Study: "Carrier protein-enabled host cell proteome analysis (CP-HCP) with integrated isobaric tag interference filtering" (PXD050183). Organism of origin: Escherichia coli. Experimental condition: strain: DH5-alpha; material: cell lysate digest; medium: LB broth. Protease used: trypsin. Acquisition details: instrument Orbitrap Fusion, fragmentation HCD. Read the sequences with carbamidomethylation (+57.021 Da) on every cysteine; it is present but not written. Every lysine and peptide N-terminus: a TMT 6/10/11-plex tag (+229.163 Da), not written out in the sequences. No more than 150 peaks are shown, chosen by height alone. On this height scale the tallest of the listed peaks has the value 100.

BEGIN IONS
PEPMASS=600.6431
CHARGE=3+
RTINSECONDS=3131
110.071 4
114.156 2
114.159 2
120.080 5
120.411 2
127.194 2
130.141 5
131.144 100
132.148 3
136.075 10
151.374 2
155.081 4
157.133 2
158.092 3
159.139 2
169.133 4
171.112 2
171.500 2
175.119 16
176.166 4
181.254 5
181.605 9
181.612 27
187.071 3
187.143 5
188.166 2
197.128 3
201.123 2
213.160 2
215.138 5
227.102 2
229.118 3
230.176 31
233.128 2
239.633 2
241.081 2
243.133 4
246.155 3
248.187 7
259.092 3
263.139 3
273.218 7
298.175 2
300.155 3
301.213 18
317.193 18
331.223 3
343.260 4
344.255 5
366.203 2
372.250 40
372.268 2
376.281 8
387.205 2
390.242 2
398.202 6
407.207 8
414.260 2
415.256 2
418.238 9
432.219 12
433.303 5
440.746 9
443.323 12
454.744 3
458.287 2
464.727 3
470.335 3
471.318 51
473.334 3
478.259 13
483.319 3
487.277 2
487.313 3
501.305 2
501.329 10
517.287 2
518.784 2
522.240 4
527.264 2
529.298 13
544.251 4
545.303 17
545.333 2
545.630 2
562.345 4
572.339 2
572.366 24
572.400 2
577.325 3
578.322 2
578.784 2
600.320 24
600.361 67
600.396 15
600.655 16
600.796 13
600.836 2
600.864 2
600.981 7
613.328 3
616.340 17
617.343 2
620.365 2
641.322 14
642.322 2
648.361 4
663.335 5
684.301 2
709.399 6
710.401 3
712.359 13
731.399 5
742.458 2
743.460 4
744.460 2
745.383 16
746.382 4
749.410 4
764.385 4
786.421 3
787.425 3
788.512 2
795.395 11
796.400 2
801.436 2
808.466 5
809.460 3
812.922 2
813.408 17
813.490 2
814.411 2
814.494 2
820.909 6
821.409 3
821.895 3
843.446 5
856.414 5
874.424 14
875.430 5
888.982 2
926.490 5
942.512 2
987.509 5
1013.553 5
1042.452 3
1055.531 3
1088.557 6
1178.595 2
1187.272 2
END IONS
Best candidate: TM[Oxidation]YATLEEAIDAAR - 99%
Modified residues: oxidation on M2
Formula: C74[13C]4H127N18[15N]O27S
Error: +5.6 ppm
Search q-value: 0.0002
Source protein: Acidic protein MsyB (msyB, P25738)
Position in protein: 2-15
Organism: Escherichia coli
Measured neutral mass: 1798.907 Da
Fragment annotation: 175.119: y1; 246.155: y2; 317.193: y3; 432.219: y4; 545.303: y5; 616.340: y6; 745.383: y7; 874.424: y8; 987.509: y9; 1088.557: y10; 387.205: y11^3; 641.322: b3; 712.359: b4; 813.408: b5; 926.490: b6; 1055.531: b7; 158.092: y1-NH3; 856.414: y8-H2O; 795.395: b5-H2O; 613.328: a3; 300.155: int. AID; 136.075: imm(Y); 130.141: tag reporter; 131.144: tag reporter; 132.148: tag reporter M+1; 617.343: y6 M+1; 642.322: b3 M+1; 746.382: y7 M+1; 796.400: b5-H2O M+1; 814.411: b5 M+1; 875.430: y8 M+1